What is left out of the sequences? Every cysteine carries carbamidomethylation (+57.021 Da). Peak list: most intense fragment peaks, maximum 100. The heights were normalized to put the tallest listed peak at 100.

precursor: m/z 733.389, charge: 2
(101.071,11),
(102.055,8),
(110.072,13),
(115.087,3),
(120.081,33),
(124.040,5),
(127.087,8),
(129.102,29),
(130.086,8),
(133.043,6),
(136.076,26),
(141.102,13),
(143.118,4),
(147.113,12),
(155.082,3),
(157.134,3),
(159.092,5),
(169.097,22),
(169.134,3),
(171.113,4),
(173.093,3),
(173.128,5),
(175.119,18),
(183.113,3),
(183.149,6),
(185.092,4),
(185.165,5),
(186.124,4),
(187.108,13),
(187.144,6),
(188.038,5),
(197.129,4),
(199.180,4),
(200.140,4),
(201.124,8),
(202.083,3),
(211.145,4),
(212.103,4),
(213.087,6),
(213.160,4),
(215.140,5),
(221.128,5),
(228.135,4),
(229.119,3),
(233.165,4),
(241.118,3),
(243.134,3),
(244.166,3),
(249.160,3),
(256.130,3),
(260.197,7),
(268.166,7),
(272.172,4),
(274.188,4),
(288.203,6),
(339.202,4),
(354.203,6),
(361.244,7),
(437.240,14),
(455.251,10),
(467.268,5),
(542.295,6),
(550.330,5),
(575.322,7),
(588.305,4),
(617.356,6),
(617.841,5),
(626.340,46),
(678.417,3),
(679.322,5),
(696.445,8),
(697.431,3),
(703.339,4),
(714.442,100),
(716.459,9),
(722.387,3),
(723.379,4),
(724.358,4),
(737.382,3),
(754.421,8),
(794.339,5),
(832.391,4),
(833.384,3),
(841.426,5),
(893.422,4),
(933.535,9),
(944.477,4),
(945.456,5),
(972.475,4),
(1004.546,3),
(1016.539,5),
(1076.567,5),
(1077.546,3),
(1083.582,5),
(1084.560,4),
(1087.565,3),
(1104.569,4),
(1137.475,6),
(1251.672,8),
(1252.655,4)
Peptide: DVPASELHELLSR
Estimated confidence: fairly confident
Modified residues: none | Share of listed intensity explained: 16% | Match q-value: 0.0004 | Order not shown by the fragments: D1-V2, P3-A4, S5-L7, H8-S12
Labelled peaks: 102.055 is imm E; 110.072 is imm H; 175.119 is y1; 187.108 is a2; 542.295 is y9++; 626.340 is y11++; 754.421 is y6; 1083.582 is y9; 1251.672 is y11

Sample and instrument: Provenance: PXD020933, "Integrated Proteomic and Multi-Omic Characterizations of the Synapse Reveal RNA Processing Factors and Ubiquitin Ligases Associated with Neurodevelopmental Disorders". Organisms in this study: Homo sapiens and Mus musculus. Digested with trypsin. Instrument and fragmentation method: Q Exactive, HCD.